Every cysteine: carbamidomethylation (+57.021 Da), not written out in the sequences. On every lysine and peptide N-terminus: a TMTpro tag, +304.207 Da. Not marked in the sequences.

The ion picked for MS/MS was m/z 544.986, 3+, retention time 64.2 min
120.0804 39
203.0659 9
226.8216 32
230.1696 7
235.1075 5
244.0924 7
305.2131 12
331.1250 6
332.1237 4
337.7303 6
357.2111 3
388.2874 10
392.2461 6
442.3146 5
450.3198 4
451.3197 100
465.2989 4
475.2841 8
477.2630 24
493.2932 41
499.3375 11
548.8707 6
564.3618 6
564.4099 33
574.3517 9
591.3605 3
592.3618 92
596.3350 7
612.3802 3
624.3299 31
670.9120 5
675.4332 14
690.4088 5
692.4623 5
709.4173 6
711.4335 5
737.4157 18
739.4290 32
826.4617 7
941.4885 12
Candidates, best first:
  STVFSDQLK - 99%
PTMs: only the fixed ones; Elemental formula: C61[13C]14H123N13[15N]4O22; Intensity explained: 65%; Cleavages seen: 7 of 8; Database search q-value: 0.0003; Organism: Bdellovibrio bacteriovorus; Observed mass: 1631.936 Da; Order not shown by the fragments: Q7-L8
Identified fragments: 451.3197 = y1 +K; 692.4623 = y3 +QL; 392.2461 = b1 +S; 493.2932 = b2 +T; 592.3618 = b3 +V; 739.4290 = b4 +F; 826.4617 = b5 +S; 941.4885 = b6 +D; 675.4332 = y3-NH3; 475.2841 = b2-H2O; 574.3517 = b3-H2O; 465.2989 = a2; 564.3618 = a3; 711.4335 = a4; 203.0659 = internal SD; 235.1075 = internal FS; 244.0924 = internal DQ; 331.1250 = internal SDQ; 120.0804 = immonium F; 305.2131 = cleaved tag

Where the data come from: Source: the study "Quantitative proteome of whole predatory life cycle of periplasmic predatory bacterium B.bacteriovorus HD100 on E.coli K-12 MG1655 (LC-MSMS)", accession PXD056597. Organism of origin: Bdellovibrio bacteriovorus HD100. The protease here was trypsin. The experiment used Orbitrap Fusion Lumos as its mass spectrometer.